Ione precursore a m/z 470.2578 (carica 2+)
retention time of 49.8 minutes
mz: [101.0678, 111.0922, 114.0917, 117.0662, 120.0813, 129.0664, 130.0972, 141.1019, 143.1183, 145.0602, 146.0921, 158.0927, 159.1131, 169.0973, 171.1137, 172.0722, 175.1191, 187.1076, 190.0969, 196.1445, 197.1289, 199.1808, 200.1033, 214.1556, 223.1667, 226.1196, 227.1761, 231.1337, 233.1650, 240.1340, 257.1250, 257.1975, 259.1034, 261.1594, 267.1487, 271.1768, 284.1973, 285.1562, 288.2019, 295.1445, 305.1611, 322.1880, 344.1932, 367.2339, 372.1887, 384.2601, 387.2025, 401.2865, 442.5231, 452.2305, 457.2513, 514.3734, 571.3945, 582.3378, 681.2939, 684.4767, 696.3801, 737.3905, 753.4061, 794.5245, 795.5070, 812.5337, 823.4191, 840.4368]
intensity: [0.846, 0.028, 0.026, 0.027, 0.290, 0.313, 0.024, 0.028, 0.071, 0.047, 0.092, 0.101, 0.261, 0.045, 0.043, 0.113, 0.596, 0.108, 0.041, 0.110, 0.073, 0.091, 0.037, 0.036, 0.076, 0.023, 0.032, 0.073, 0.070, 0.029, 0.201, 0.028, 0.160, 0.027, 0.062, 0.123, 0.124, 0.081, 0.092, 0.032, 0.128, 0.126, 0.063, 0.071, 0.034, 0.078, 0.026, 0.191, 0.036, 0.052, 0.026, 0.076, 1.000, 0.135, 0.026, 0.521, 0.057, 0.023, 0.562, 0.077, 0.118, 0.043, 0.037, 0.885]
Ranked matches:
* VSGNLFFR: 99%
Molecular formula: C44H66N12O11
Theoretical neutral mass: 938.4974 Da
Error: +3.9 ppm
Share of listed intensity explained: 40%
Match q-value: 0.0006
Protein match: Uncharacterized protein (HMPREF9195_01543, A0AA87TEK3)
Residues: 104-111
Precursor neutral mass: 938.501 Da
Order not shown by the fragments: L5-F6
What each peak is: 840.4368 y7 | 175.1191 y1 | 753.4061 y6 | 120.0813 immonium F | 159.1131 a2 | 259.1034 internal SGN | 582.3378 y4 | 305.1611 y2-NH3 | 322.1880 y2 | 187.1076 b2 | 158.0927 y1-NH3 | 285.1562 internal GNL | 696.3801 y5 | 452.2305 y3-NH3 | 169.0973 b2-H2O | 372.1887 internal SGNL | 226.1196 b3-H2O
Likely co-fragmented peptide: GAQLGILIR [z=2] - 129.0664 b2 | 257.1250 b3 | 288.2019 y2 | 401.2865 y3 | 514.3734 y4 | 571.3945 y5 | 684.4767 y6 | 812.5337 y7

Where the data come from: Recorded for this sample: material: cell pellet. Peptides were generated by digestion with trypsin. Instrument for these spectra: Q Exactive.